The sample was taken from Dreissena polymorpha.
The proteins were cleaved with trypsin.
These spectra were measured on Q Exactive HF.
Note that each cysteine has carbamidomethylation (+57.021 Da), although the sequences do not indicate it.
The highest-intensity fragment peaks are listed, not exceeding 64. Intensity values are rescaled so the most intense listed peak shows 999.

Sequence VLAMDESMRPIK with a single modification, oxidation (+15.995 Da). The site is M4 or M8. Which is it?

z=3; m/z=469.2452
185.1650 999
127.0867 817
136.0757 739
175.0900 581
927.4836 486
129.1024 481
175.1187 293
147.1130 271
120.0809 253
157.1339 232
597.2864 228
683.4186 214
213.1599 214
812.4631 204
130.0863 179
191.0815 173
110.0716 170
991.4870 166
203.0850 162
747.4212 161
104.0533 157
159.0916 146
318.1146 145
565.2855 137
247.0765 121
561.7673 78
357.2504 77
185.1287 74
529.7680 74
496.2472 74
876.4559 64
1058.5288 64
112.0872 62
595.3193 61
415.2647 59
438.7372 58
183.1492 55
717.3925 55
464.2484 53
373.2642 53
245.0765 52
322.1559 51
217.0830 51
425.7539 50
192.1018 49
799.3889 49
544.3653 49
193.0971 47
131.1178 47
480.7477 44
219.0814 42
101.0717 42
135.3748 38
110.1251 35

For y8^2 at 496.2472, y6 at 747.4212 and y8 at 991.4870, M8 gives a match and placement on M4 gives none. Site = M8; peptide = VLAMDESM(ox)RPIK.

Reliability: very strong
Ion assignments:
| m/z | ion |
|---|---|
| 104.0533 | immonium M |
| 112.0872 | immonium R-17 |
| 129.1024 | y1-18 |
| 130.0863 | y1-17 |
| 147.1130 | y1 |
| 185.1650 | a2 |
| 213.1599 | b2 |
| 318.1146 | internal AMD |
| 357.2504 | y3 |
| 438.7372 | y7^2 |
| 464.2484 | y8-64^2 |
| 496.2472 | y8^2 |
| 529.7680 | y9-64^2 |
| 561.7673 | y9^2 |
| 565.2855 | y10-64^2 |
| 597.2864 | y10^2 |
| 683.4186 | y6-64 |
| 747.4212 | y6 |
| 812.4631 | y7-64 |
| 876.4559 | y7 |
| 927.4836 | y8-64 |
| 991.4870 | y8 |
| 1058.5288 | y9-64 |